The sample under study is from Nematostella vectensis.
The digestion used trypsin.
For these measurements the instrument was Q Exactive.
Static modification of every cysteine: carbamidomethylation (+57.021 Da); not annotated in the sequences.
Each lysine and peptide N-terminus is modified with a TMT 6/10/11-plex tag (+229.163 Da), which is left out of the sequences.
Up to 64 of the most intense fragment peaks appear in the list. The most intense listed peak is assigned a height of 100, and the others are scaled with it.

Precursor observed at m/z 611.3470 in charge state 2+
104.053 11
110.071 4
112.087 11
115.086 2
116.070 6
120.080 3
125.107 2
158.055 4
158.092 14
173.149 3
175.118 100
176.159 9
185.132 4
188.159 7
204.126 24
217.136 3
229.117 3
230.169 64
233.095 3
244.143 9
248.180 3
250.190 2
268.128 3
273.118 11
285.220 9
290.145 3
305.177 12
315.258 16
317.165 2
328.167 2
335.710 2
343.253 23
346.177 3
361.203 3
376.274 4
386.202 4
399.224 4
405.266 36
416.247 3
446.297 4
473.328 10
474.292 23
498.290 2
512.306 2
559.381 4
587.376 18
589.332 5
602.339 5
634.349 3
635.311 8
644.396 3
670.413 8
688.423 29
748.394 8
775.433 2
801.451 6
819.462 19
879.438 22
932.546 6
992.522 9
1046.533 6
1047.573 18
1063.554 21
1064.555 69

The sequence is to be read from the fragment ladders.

The precursor ion at m/z 611.3470 carries charge 2+, so its neutral mass is 1220.679 Da.

y ladder, starting at 19.018 for water plus a proton, read from the C-terminus:
y1 175.118: +156.100 = R
y2 290.145: +115.027 = D
y(n) 635.311: +345.166 = a stretch that the mass alone does not identify
y(n) 748.394: +113.083 = L/I
y(n) 879.438: +131.044 = M
Gap from the last y ion to MH+: 342.25 = L/I with the terminal +229.16

b fragments, read from the N-terminus, starting with one proton (1.007):
b1 343.253: +342.246 = L/I with the terminal +229.16
b2 474.292: +131.039 = M
b3 587.376: +113.084 = L/I
b4 688.423: +101.047 = T
b5 819.462: +131.039 = M
b6 932.546: +113.084 = L/I
b7 1047.573: +115.027 = D
MH+ less water exceeds the last b ion by 156.10, corresponding to R

For the matched peptide, LMITMLDR, the calculated mass is 1220.682 Da. The mass differences alone cannot distinguish L from I.

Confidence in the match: 99%
Peak annotations: 175.118 -> y1, 290.145 -> y2, 635.311 -> y5, 748.394 -> y6, 879.438 -> y7, 343.253 -> b1, 474.292 -> b2, 587.376 -> b3, 688.423 -> b4, 819.462 -> b5, 932.546 -> b6, 1047.573 -> b7, 158.092 -> y1-NH3, 273.118 -> y2-NH3, 386.202 -> y3-NH3, 670.413 -> b4-H2O, 801.451 -> b5-H2O, 315.258 -> a1, 446.297 -> a2, 559.381 -> a3, 602.339 -> precursor-H2O++, 229.117 -> int LD, 233.095 -> int TM, 328.167 -> int MIT-H2O, 346.177 -> int MIT, 104.053 -> immonium M, 112.087 -> immonium R-NH3, 230.169 -> intact tag